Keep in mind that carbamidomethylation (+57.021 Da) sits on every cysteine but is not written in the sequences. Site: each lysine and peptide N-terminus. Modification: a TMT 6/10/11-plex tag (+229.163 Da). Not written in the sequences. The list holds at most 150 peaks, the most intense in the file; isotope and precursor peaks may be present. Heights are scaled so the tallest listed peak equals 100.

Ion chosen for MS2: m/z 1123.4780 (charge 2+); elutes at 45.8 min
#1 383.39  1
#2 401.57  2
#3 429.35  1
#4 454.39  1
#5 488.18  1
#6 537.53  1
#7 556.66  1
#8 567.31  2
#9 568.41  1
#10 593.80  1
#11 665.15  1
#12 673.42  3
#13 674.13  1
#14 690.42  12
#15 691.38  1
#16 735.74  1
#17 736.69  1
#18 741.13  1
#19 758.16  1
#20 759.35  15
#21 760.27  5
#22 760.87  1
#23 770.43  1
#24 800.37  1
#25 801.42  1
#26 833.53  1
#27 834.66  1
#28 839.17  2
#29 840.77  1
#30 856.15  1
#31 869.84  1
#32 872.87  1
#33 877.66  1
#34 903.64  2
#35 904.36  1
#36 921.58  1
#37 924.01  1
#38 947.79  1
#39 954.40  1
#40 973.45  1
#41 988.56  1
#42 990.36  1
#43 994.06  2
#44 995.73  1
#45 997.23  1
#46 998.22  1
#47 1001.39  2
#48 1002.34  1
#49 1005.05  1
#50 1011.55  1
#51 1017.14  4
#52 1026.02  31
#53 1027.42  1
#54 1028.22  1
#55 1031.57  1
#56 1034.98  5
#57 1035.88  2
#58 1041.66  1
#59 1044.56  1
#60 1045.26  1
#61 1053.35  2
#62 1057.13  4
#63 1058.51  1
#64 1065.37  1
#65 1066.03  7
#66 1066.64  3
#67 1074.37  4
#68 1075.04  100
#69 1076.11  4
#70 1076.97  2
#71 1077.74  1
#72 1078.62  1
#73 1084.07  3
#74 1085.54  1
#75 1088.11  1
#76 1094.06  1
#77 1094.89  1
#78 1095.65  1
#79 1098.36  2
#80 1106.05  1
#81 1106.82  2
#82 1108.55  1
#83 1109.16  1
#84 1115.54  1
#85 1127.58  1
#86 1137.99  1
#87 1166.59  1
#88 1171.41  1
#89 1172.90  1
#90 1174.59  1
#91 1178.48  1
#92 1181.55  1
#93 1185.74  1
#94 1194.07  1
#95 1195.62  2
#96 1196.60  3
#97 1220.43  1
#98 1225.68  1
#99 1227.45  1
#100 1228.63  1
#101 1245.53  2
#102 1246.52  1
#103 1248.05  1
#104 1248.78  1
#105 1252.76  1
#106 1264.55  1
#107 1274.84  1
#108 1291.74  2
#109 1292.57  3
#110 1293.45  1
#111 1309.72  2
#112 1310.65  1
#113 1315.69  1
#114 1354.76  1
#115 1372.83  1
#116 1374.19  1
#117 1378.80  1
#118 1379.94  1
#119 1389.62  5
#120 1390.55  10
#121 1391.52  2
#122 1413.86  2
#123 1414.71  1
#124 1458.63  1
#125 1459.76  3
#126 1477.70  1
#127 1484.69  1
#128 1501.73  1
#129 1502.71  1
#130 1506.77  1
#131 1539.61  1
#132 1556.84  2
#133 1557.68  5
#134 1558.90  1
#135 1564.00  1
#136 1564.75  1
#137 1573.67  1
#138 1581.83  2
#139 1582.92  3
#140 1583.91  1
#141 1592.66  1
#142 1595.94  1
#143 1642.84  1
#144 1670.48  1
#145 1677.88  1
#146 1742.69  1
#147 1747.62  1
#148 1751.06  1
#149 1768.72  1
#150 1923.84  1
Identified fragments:
y12: 1292.57
y13: 1389.62
b5: 690.42
b14: 1581.83
y5-H3PO4: 567.31
y13-H3PO4: 1291.74
b5-NH3: 673.42
b6-H3PO4: 759.35
y5-H3PO4 13C: 568.41
b5 13C: 691.38
b6-H3PO4 13C: 760.27
y12 13C: 1293.45
b14 13C: 1582.92
Proposed peptides:
- GSNSDS[Phospho]PPGHPAPAPS[Phospho]PER, 99%
Formula: C85[13C]4H139N26[15N]O37P2
Matched intensity: 16%
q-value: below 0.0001
Observed mass: 2244.941 Da

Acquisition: Taxon: Mus musculus. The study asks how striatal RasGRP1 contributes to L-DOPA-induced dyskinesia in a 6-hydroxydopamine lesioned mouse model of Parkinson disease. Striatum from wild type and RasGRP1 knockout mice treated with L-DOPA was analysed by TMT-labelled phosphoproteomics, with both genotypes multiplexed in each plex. Experimental condition: material: striatum; treatment: L-DOPA; extract: phosphopeptide enrichment (Fe-NTA). Digest: trypsin. Precursors were fragmented using CID; instrument: Orbitrap Fusion. MS2 resolution: low (0.5 m/z tolerance).